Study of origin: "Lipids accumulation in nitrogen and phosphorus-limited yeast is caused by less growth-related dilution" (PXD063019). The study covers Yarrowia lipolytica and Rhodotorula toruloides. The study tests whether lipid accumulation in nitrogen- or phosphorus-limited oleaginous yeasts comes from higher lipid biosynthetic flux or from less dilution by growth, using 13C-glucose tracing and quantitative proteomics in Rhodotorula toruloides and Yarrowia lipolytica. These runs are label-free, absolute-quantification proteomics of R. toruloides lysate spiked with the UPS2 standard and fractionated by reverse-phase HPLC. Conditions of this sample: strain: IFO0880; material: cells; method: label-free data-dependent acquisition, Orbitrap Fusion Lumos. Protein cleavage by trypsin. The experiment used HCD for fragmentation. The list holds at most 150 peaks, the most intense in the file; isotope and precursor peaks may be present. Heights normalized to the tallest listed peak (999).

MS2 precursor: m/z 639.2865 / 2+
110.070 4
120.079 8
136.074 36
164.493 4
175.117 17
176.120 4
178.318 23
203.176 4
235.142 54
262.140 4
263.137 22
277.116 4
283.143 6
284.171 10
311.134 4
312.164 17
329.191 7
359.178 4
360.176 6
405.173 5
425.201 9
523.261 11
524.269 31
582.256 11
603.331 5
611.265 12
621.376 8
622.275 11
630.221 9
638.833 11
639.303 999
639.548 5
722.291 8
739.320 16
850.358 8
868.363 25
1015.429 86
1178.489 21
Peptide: VYFEQGEYDK (secure)
Elemental formula: C59H80N12O20
Theoretical neutral mass: 1276.5612 Da
Precursor error: -2.1 ppm
Intensity explained: 21%
Bond coverage: 7 of 9
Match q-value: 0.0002
Observed mass: 1276.558 Da
Order not fixed by the main ion series: G6-E7, D9-K10
Ion assignments: 120.079 = imm F, 136.074 = imm Y, 235.142 = a2, 262.140 = y2, 263.137 = b2, 277.116 = FE internal, 283.143 = YF-CO internal, 311.134 = YF internal, 405.173 = FEQ internal, 425.201 = y3, 611.265 = y5, 722.291 = y6-NH3, 739.320 = y6, 850.358 = y7-H2O, 868.363 = y7, 1015.429 = y8, 1178.489 = y9